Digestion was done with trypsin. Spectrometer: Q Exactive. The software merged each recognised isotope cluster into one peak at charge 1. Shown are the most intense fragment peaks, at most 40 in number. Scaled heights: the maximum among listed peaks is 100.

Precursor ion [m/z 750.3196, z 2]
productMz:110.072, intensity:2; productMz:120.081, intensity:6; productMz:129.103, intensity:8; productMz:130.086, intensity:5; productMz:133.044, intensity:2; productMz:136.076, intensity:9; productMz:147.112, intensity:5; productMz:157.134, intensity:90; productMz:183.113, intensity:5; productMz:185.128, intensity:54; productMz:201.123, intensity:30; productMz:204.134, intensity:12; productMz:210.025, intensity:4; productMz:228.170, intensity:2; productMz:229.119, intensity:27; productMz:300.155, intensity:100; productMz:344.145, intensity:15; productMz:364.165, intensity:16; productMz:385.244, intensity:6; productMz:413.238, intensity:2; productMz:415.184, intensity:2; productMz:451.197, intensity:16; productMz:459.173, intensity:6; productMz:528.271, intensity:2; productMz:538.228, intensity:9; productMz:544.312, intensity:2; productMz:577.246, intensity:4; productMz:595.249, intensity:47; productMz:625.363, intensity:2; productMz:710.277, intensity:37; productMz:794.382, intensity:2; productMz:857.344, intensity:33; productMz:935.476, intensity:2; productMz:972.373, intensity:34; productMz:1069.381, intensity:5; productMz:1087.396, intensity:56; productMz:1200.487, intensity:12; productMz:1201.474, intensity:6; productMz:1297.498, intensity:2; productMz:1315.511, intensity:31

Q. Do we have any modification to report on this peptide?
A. Yes, namely carbamidomethylation on C12.

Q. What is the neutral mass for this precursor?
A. First m/z − 1.00728, then × 2: 1498.625 Da.

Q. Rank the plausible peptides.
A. ALDLDDFDGSSC[Carbamidomethyl]GK (99%)

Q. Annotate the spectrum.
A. y1 at 147.112; y2 at 204.134; y3 at 364.165; y4 at 451.197; y5 at 538.228; y6 at 595.249; y7 at 710.277; y8 at 857.344; y9 at 972.373; y10 at 1087.396; y11 at 1200.487; y12 at 1315.511; b2 at 185.128; b3 at 300.155; b4 at 413.238; b5 at 528.271; y1-H2O at 129.103; y1-NH3 at 130.086; y6-H2O at 577.246; y10-H2O at 1069.381; y12-H2O at 1297.498; a2 at 157.134; a4 at 385.244; int LD-CO at 201.123; int LD at 229.119; int DLD at 344.145; int DLDD at 459.173; immonium F at 120.081; immonium C(cam) at 133.044

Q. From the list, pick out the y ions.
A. y1, y2, y3, y4, y5, y6, y7, y8, y9, y10, y11 and y12.

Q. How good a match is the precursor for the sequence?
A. Theoretical m/z = 750.3196, thus error = 0.0 ppm.

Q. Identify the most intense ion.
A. m/z 300.155 is b3: the first 3 residues (ALD), charge 1+.